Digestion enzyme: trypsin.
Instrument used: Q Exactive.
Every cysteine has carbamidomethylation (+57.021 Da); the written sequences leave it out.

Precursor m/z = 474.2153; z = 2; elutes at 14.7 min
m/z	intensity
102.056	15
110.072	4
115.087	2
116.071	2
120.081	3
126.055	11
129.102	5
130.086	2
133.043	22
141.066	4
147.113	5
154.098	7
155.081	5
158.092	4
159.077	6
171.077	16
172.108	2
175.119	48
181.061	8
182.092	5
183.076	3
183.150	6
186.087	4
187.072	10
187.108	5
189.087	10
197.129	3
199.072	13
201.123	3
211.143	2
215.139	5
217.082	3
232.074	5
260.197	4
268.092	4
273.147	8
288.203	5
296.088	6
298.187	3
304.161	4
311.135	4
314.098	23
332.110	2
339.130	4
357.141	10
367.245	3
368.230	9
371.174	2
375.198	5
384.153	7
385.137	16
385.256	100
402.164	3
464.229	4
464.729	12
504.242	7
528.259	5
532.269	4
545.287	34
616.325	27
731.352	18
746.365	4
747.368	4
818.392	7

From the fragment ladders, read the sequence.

The precursor is at m/z 474.2153, its charge is 2+, and its neutral mass is 946.416 Da.

The y series is read from the C-terminus and starts from water plus a proton (19.018):
y1 175.119: +156.101 = R
y2 288.203: +113.084 = L/I
y3 385.256: +97.053 = P
y4 545.287: +160.031 = C(+57.02)
y5 616.325: +71.038 = A
y6 731.352: +115.027 = D
The last y ion falls 216.07 short of MH+, which corresponds to perhaps D + T, or E + S (order unknown)

b series, N-terminal end first, starting from the mass of a proton (1.007):
b2 217.082: +216.075 = perhaps D + T, or E + S (order unknown)
b3 332.110: +115.028 = D

Reading, N- to C-terminus: (216.075 Da)DACPLR (unresolved stretches are given as masses). L stands for leucine or isoleucine, which have the same mass.

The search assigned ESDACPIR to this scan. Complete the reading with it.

216.075 Da is ES, whose residues add up to 216.075.
Peptide mass: 946.418 Da (calculated).

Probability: 99%
Marked peaks:
385.256: y3+
175.119: y1+
545.287: y4+
616.325: y5+
314.098: b3-H2O+
133.043: imm. C(cam)
731.352: y6+
385.137: b4-H2O+
102.056: a1+
199.072: b2-H2O+
189.087: a2+
187.072: int DA
368.230: y3-NH3+
273.147: y4++
159.077: int DA-CO
183.150: int PI-CO
528.259: y4-NH3+
288.203: y2+
232.074: int AC
158.092: y1-NH3+
217.082: b2+
367.245: y3-H2O+
371.174: int CPI
211.143: int PI
332.110: b3+